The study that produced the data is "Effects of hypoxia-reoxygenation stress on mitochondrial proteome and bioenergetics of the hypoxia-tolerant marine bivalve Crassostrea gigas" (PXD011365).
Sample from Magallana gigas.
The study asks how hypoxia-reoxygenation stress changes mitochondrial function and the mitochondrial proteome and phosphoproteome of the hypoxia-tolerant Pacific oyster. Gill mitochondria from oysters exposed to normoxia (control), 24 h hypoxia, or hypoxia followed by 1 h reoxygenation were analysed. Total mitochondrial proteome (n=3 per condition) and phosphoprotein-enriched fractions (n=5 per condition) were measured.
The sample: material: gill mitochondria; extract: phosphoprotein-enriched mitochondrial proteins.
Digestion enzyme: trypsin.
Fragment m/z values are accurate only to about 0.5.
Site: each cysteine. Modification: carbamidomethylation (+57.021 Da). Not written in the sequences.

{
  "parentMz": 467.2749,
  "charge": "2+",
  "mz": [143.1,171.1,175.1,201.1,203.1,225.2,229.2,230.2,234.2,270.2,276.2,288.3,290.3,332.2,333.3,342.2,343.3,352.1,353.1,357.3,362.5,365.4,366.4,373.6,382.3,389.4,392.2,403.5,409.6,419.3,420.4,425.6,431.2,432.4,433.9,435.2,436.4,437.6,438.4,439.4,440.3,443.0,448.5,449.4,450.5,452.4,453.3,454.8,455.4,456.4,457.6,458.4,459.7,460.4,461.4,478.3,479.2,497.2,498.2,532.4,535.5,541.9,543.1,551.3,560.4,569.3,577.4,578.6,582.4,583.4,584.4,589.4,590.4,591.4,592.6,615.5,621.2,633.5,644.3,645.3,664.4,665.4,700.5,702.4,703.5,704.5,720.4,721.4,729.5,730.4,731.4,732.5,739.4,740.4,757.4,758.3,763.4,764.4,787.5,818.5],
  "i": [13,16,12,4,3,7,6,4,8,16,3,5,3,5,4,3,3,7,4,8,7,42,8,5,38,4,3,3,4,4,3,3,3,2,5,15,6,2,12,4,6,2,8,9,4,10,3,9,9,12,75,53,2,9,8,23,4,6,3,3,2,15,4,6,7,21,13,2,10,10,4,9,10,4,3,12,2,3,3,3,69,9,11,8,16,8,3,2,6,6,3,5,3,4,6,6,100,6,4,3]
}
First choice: GIVSVLMSK
Match probability: 99%
Precursor mass error: -1.3 ppm
Intensity explained: 40%
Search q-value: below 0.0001
Order taken from the database: G1-I2
Peak annotations: 143.1 is a2, 171.1 is b2, 234.2 is y2, 270.2 is b3, 357.3 is b4, 382.3 is y7²⁺, 438.4 is b5-H2O, 439.4 is b5-H2O+i, 456.4 is b5, 478.3 is y4, 479.2 is y4+i, 560.4 is y5-NH3, 569.3 is b6, 577.4 is y5, 664.4 is y6, 665.4 is y6+i, 700.5 is b7, 763.4 is y7, 764.4 is y7+i, 787.5 is b8